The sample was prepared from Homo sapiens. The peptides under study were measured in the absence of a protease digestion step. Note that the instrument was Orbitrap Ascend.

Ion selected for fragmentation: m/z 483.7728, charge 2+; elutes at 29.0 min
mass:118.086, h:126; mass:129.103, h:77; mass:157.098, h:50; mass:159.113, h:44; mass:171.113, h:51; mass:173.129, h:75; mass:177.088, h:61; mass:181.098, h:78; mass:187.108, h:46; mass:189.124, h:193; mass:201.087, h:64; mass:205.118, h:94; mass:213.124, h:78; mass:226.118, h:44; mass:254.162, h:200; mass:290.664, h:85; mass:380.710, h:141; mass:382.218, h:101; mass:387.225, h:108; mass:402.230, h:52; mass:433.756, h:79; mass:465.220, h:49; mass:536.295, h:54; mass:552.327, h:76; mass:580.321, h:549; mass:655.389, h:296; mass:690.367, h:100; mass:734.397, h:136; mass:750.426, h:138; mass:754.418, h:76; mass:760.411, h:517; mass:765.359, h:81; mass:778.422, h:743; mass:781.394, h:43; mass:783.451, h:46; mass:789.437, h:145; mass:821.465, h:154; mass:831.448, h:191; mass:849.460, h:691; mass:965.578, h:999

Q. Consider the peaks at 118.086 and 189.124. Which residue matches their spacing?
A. Peak-to-peak difference 71.038; matches alanine (A), residue mass 71.037.

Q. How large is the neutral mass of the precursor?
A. Neutral mass = 2 × (m/z − 1.00728) = 965.531 Da.

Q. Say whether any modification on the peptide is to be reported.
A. None.

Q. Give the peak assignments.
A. 118.086 [y1] | 171.113 [y2-H2O] | 189.124 [y2] | 226.118 [internal PQ] | 254.162 [b2] | 290.664 [b5 2+] | 380.710 [b7-H2O 2+] | 382.218 [b3] | 387.225 [y4] | 552.327 [a5] | 580.321 [b5] | 750.426 [a7] | 760.411 [b7-H2O] | 778.422 [b7] | 821.465 [a8] | 831.448 [b8-H2O] | 849.460 [b8]

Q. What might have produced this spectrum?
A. RPQPTPTAV
Confidence in the match: 99%
Alternatives: none